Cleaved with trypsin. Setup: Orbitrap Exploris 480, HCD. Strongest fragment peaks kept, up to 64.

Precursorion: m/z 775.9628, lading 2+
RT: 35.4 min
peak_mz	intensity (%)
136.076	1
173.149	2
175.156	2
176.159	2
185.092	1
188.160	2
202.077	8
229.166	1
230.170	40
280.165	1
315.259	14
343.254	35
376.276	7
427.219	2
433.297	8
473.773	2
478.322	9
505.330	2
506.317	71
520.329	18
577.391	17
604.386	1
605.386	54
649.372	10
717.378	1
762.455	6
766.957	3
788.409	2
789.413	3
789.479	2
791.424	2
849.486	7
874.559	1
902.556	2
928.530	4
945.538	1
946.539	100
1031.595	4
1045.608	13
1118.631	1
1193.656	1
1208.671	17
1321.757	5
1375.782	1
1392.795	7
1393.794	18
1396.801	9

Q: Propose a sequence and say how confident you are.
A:
1) (+229.16)-LYVPSLESGK(+229.16): 99%

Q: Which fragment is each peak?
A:
- 376.28: y1
- 433.30: y2
- 520.33: y3
- 649.37: y4
- 762.46: y5
- 849.49: y6
- 946.54: y7
- 473.77: y7^2
- 1045.61: y8
- 1208.67: y9
- 343.25: b1
- 506.32: b2
- 605.39: b3
- 902.56: b6
- 1031.60: b7
- 1118.63: b8
- 928.53: y7-H2O
- 315.26: a1
- 478.32: a2
- 577.39: a3
- 874.56: a6
- 766.96: parent-H2O^2
- 185.09: int. PS
- 427.22: int. PSLE
- 136.08: imm. Y
- 230.17: whole tag

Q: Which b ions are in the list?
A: b1, b2, b3, b6, b7 and b8.

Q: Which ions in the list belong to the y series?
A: y1, y2, y3, y4, y5, y6, y7, y8 and y9.